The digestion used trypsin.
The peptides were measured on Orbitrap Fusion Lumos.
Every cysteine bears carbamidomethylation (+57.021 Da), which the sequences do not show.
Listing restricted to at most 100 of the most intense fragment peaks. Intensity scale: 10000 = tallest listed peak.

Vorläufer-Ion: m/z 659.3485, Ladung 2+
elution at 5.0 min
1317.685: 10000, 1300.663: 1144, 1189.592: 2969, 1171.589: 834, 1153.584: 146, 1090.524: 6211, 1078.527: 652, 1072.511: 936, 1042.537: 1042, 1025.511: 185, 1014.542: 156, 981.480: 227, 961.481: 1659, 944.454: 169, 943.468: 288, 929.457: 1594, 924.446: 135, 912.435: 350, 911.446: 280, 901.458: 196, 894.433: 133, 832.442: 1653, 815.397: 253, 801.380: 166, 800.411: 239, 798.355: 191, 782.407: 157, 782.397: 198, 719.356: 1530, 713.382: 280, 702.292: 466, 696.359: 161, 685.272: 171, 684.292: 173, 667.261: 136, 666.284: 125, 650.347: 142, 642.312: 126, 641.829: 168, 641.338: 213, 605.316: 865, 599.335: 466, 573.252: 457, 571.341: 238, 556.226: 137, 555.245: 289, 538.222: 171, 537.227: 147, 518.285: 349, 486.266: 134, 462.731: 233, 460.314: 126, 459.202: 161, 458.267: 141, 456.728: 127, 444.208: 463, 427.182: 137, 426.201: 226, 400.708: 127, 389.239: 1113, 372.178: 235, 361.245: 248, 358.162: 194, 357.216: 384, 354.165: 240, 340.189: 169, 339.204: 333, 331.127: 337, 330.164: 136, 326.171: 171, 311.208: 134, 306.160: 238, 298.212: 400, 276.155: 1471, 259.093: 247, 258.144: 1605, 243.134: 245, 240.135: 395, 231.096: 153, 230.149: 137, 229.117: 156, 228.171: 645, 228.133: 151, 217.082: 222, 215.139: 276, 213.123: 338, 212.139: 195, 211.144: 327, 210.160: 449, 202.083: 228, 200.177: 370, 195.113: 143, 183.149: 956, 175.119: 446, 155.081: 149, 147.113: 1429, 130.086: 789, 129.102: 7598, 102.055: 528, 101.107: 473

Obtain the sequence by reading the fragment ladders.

A neutral mass of 1316.682 Da follows from the precursor at m/z 659.3485 with charge 2+.

We read the y series from the C-terminus, starting from water plus a proton (19.018):
y1 147.113: +128.095 = K
y2 276.155: +129.042 = E
y3 389.239: +113.084 = L/I
y4 518.285: +129.046 = E
y5 605.316: +87.031 = S
y6 719.356: +114.040 = N
y7 832.442: +113.086 = L/I
y8 961.481: +129.039 = E
y9 1090.524: +129.043 = E
y10 1189.592: +99.068 = V
Delta mass, final y ion to intact peptide (MH+): 128.10 = K

With a proton (1.007) as the starting point, the b ladder from the N-terminus reads:
b2 228.171: +227.164 = perhaps K + V (order unknown)
b3 357.216: +129.045 = E
b5 599.335: +242.119 = perhaps E + L/I, or K + N, or N + Q (order unknown)
b6 713.382: +114.047 = N
b7 800.411: +87.029 = S
b8 929.457: +129.046 = E
b9 1042.537: +113.080 = L/I
b10 1171.589: +129.052 = E
The gap from the last b ion to the whole peptide (MH+, less water) is 128.09, which corresponds to K

Assigned peptide KVEELNSEIEK, theoretical mass 1316.682 Da. Telling L from I takes more than these masses.

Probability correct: 99%
Annotated peaks:
y(1) 147.113
y(2) 276.155
y(3) 389.239
y(4) 518.285
y(5) 605.316
y(6) 719.356
y(7) 832.442
y(8) 961.481
y(9) 1090.524
y(10) 1189.592
b(2) 228.171
b(3) 357.216
b(5) 599.335
b(6) 713.382
b(7) 800.411
b(7)(2+) 400.708
b(8) 929.457
b(9) 1042.537
b(10) 1171.589
y(1)-H2O 129.102
y(1)-NH3 130.086
y(2)-H2O 258.144
y(8)-H2O 943.468
y(8)-NH3 944.454
y(9)-H2O 1072.511
b(2)-H2O 210.160
b(2)-NH3 211.144
b(3)-H2O 339.204
b(3)-NH3 340.189
b(6)-NH3 696.359
b(7)-H2O 782.407
b(8)-H2O 911.446
b(8)-NH3 912.435
b(9)-NH3 1025.511
b(10)-H2O 1153.584
a(1) 101.107
a(2) 200.177
a(5) 571.341
a(8) 901.458
a(9) 1014.542
parent-H2O(2+) 650.347
parent 1317.685
internal-NS 202.083
internal-EL-CO 215.139
internal-SE 217.082
internal-LN 228.133
internal-VE 229.117
internal-EE-CO 231.096
internal-EL 243.134
internal-EE 259.093
internal-SEI 330.164
internal-NSE 331.127
internal-EEL-H2O 354.165
internal-VEE 358.162
internal-EEL 372.178
internal-ELNS 444.208
imm. E 102.055